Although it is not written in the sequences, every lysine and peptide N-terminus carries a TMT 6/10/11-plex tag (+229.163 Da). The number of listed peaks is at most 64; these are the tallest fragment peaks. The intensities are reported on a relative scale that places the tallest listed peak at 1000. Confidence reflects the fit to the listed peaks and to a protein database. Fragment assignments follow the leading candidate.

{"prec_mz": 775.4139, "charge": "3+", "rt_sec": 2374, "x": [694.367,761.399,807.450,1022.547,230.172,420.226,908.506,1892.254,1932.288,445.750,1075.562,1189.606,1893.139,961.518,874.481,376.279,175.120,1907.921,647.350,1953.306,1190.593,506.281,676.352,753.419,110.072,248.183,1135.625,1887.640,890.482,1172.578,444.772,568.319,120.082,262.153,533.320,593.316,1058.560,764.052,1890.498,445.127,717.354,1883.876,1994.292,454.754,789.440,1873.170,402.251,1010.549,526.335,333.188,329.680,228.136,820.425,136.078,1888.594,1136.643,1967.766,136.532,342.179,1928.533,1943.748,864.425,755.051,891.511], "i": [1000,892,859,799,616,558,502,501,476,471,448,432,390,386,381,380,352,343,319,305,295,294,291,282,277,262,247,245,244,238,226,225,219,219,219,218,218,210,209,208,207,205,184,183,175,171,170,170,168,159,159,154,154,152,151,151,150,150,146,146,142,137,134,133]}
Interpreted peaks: {"immonium F": 120.082, "y1": 175.120, "internal-NL": 228.136, "intact tag": 230.172, "y3": 333.188, "internal-NLN": 342.179, "y4": 420.226, "b2": 506.281, "b3": 593.316, "y6": 647.350, "b4-H2O": 676.352, "b4": 694.367, "y7": 761.399, "b5-H2O": 789.440, "b5": 807.450, "y8": 874.481, "b6-H2O": 890.482, "b6": 908.506, "y9": 961.518, "b7": 1022.547, "y10": 1075.562, "b8": 1135.625, "y11-NH3": 1172.578, "y11": 1189.606}
First choice: FESTITNLNNSINNLSSAR (0.99)
Explained intensity: 52%
Bond coverage: 15 of 18
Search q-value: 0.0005
Order not fixed by the main ion series: F1-E2, N14-L15, S17-A18

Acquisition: The protease used was trypsin. Note that fragmentation was by HCD.